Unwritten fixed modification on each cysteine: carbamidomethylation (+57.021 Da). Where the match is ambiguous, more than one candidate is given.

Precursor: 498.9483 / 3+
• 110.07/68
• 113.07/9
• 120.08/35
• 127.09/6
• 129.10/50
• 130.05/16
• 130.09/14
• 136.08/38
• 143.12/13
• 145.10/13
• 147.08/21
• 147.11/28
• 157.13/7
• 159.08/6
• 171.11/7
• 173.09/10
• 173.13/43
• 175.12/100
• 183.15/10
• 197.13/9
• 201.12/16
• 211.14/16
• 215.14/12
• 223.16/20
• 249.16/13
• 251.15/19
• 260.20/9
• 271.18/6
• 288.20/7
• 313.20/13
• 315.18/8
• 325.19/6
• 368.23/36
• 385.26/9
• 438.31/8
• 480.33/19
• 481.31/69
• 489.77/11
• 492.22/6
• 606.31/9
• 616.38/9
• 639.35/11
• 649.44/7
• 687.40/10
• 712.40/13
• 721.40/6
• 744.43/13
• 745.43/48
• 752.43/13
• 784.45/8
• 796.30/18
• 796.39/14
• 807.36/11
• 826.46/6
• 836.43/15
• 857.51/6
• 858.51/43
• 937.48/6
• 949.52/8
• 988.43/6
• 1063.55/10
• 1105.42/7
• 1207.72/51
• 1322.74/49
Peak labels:
- y1, 147.11
- y2, 260.20
- y6, 687.40
- y7, 784.45
- y11, 1207.72
- y12, 1322.74
- y13++, 712.40
- b2, 173.09
- y1-H2O, 129.10
- y1-NH3, 130.09
- a2, 145.10
Suggested sequence: ATDVRPAPAELNLK
Confidence: secure
Elemental formula: C65H111N19O21
Backbone bonds with an ion: 7 of 13
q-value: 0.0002
Termini: one end was not made by the enzyme

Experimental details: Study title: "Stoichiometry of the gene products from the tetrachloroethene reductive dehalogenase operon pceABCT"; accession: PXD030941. Sonication lysis, ultracentrifugation into soluble and membrane fractions, RapiGest, reduction/alkylation, Trypsin/LysC digestion, C18 stage tip; nanoLC C18 150 min gradient on Orbitrap Exploris 480, DDA top10 HCD. Proteolysis: trypsin. Mass spectrometer used: Orbitrap Exploris 480.